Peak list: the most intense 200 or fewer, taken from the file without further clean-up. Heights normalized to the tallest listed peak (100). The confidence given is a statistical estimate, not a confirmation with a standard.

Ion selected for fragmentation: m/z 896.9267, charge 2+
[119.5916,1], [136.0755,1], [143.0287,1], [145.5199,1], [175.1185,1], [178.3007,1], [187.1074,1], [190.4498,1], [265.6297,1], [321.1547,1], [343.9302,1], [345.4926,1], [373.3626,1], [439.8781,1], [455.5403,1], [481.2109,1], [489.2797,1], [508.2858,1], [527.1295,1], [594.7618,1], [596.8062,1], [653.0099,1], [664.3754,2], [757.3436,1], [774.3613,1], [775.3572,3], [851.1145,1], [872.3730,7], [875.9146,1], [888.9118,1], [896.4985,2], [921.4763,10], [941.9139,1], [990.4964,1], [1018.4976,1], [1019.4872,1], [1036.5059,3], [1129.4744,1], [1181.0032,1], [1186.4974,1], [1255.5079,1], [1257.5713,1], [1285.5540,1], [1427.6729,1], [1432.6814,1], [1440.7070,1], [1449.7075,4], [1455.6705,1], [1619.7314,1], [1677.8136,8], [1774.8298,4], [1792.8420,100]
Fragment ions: Imm-Y = 136.0755, y1 = 175.1185, a2 = 187.1074, y2-NH3 = 321.1547, y4 = 508.2858, y11^2+ = 596.8062, y6 = 664.3754, b7 = 757.3436, b8 = 872.3730, y9 = 921.4763, y10-H2O = 1018.4976, y10 = 1036.5059, b11 = 1129.4744, b12 = 1186.4974, a13 = 1257.5713, b13 = 1285.5540, a15 = 1427.6729, y14-NH3 = 1432.6814, y14 = 1449.7075, b15 = 1455.6705, y16 = 1677.8136, parent = 1792.8420
Interpretation: DVEGAERN[Deamidated]GAEGVGLYR - probable, 90%
Mods: deamidation on N8
Chemical formula: C74H117N23O29
Calculated mass: 1791.8388 Da
Precursor mass error: +0.1 ppm
Explained intensity: 89%
Cleavages seen: 10 of 16
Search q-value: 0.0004
Order taken from the database: V2-E3, G4-E6, G9-E11, G14-L15

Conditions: Digestion: trypsin. MS instrument: Orbitrap Fusion Lumos. Multiply charged fragments may be listed at their singly charged m/z, since the data were charge-deconvoluted.